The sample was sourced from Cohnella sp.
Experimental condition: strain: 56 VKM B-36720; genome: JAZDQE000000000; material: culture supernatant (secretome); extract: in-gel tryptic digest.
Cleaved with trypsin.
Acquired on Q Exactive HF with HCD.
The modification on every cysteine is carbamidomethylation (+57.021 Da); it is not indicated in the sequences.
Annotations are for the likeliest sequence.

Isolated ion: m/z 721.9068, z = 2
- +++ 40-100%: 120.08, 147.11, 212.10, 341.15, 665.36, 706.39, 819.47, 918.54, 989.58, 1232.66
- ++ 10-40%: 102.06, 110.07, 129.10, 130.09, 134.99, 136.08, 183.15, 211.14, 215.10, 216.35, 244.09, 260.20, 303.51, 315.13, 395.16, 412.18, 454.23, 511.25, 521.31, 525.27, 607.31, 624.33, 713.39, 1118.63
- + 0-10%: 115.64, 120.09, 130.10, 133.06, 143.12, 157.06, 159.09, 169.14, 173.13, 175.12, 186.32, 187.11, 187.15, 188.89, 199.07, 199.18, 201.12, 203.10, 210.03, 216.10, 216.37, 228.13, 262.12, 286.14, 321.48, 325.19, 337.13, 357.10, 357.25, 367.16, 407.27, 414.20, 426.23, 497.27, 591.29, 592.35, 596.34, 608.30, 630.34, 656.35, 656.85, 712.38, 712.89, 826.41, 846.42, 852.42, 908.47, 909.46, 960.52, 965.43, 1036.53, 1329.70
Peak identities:
102.06: E immonium
120.08: F immonium
129.10: y_1-18
130.09: y_1-17
147.11: y_1
183.15: a_2
211.14: b_2
212.10: int. PN
216.10: int. NE-28
228.13: int. IN
244.09: int. NE
260.20: y_2
262.12: int. NF
315.13: int. NEA
325.19: b_3
341.15: int. PNE
407.27: y_3
412.18: int. PNEA
426.23: a_4
454.23: b_4
511.25: int. PNEAV
521.31: y_4
525.27: b_5
592.35: y_5
596.34: a_6
607.31: b_6-17
624.33: b_6
656.35: y_12-18(2+)
656.85: y_12-17(2+)
665.36: y_12(2+)
706.39: y_6
713.39: precursor-17(2+)
819.47: y_7
918.54: y_8
989.58: y_9
1118.63: y_10
1232.66: y_11
Top candidate: LPNEAVINANFLK
Probability: 99%
Alternative assignments: n/a
PTMs: none | Molecular formula: C66H107N17O19 | Theoretical neutral mass: 1441.7929 Da | Share of listed intensity explained: 72% | Cleavages seen: 12 of 12 | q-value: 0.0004 | Source protein: S-layer homology domain-containing protein (KB449_35480, A0ABT6TTT8) | Position in protein: 758-770 | Residues whose order the peaks leave open: none